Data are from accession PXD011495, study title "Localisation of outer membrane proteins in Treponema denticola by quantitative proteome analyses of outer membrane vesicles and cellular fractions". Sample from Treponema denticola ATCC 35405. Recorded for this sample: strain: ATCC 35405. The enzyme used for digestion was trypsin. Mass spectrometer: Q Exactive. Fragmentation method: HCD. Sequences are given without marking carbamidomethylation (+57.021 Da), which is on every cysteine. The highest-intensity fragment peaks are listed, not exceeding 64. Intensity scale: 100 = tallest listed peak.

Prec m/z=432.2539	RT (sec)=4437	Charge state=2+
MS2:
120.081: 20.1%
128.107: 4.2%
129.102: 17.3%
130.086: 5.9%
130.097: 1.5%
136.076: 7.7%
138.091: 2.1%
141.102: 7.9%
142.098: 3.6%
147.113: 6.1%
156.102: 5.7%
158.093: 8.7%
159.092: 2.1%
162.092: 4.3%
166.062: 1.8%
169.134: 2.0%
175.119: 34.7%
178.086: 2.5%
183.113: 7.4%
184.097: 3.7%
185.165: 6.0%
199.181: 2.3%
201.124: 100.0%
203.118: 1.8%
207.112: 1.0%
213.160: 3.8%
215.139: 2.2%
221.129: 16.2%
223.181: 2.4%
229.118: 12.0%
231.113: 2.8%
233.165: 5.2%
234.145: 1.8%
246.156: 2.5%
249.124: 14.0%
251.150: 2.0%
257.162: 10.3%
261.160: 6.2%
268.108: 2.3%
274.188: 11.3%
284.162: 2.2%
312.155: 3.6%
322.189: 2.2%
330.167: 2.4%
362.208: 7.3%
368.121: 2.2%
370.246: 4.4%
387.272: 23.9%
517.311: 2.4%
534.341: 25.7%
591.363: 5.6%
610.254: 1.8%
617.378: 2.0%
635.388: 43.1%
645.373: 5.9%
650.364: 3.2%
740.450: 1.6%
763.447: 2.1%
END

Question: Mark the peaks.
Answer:
175.119  y1
274.188  y2
387.272  y3
534.341  y4
635.388  y5
229.118  b2
330.167  b3
158.093  y1-NH3
257.162  y2-NH3
370.246  y3-NH3
517.311  y4-NH3
617.378  y5-H2O
312.155  b3-H2O
201.124  a2
185.165  internal LV-CO
213.160  internal LV
215.139  internal LT
221.129  internal TF-CO
231.113  internal TF-H2O
233.165  internal FL-CO
249.124  internal TF
261.160  internal FL
362.208  internal LTF
120.081  imm(F)

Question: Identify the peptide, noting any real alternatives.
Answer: DLTFLVR
Probability correct: 0.99

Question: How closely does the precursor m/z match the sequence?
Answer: With a calculated m/z of 432.2529, the error comes to +2.3 ppm.

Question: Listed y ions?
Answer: y1, y2, y3, y4 and y5.